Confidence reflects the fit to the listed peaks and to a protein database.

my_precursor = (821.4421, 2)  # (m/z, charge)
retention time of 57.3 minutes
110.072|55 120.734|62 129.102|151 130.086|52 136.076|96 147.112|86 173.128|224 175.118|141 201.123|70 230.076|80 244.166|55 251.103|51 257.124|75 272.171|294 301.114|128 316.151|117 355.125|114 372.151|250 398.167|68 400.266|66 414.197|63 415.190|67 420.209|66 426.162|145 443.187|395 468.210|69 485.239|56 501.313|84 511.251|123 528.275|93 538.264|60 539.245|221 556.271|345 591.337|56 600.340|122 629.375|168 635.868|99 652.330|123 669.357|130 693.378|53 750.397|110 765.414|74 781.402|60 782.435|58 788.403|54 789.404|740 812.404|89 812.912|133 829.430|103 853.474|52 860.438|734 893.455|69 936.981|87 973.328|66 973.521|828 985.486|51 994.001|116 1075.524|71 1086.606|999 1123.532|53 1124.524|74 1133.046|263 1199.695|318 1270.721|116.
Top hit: AANDAIILAC(cam)GATKPR
Assignment confidence: 99%
Also possible: -
Formula: C69H120N22O22S
Mass error: +1.7 ppm
Share of listed intensity explained: 72%
Bonds covered: 13 of 15
Measured neutral mass: 1640.870 Da
Order not fixed by the main ion series: G11-A12
Peak labels: 175.118 (y1), 230.076 (internal ND), 257.124 (b3), 272.171 (y2), 301.114 (internal AND), 355.125 (b4-NH3), 372.151 (b4), 400.266 (y3), 414.197 (internal NDAI), 415.190 (a5), 426.162 (b5-NH3), 443.187 (b5), 501.313 (y4), 528.275 (a6), 538.264 (b6-H2O), 539.245 (b6-NH3), 556.271 (b6), 629.375 (y6), 635.868 (y12(2+)), 652.330 (b7-NH3), 669.357 (b7), 693.378 (y13(2+)), 750.397 (y14(2+)), 765.414 (b8-NH3), 782.435 (b8), 789.404 (y7), 853.474 (b9), 860.438 (y8), 973.521 (y9), 1086.606 (y10), 1199.695 (y11), 1270.721 (y12)

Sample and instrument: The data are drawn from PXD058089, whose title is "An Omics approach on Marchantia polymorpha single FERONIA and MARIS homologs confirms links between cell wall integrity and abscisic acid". Taxon: Marchantia polymorpha. The sample: run type: fraction series; material: thallus with rhizoids; pooled conditions: Tak-1, Tak-2, Mpfer-1, Mpmri-1; extract: strong cation exchange fractionation; fraction: SCX fraction 8. For digestion, trypsin was used. Instrument: Q Exactive Plus; fragmentation: HCD.